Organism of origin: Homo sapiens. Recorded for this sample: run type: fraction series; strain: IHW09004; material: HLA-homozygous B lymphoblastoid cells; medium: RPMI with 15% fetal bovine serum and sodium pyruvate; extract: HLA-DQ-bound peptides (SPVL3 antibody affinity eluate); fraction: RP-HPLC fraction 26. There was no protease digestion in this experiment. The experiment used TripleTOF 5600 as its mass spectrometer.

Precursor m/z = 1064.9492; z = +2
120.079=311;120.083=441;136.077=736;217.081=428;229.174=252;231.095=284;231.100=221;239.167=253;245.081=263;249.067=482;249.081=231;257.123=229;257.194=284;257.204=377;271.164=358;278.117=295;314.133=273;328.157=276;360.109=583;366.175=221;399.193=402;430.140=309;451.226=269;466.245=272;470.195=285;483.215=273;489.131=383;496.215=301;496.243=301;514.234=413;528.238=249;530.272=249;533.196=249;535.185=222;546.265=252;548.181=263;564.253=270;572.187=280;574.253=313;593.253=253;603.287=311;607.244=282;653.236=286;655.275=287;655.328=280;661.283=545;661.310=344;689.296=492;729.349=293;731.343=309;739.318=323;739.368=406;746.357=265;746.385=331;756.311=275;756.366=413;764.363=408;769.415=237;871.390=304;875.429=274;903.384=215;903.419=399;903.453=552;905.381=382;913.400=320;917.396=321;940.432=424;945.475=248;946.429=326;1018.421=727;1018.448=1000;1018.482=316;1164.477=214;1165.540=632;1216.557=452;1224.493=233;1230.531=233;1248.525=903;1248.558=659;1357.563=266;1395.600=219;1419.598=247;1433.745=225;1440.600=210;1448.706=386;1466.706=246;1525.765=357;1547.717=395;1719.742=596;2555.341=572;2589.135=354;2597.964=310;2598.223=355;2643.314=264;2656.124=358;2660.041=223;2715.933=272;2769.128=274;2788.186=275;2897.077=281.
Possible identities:
  FPTEADLEDFTEAAVDEDD	probable, 90%
Modifications: none
Elemental formula: C91H129N19O40
Error: +9.1 ppm
Intensity explained: 19%
Bond coverage: 8 of 18
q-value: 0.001
From protein: Amyloid beta precursor like protein 2 (APLP2, Q06481)
Species: Homo sapiens
Residues the ladder does not order: F1-A5, L7-E8, T11-E12, A14-E17
Labelled peaks:
m/z 120.079: imm. F
m/z 249.067: y2+
m/z 328.157: b3-H2O+
m/z 360.109: y3-H2O+
m/z 528.238: b5-H2O+
m/z 546.265: b5+
m/z 661.283: b6+
m/z 756.366: b7-H2O+
m/z 875.429: a8+
m/z 903.419: b8+
m/z 1018.448: b9+
m/z 1165.540: b10+
m/z 1248.558: b11-H2O+
m/z 1395.600: b12+
m/z 1466.706: b13+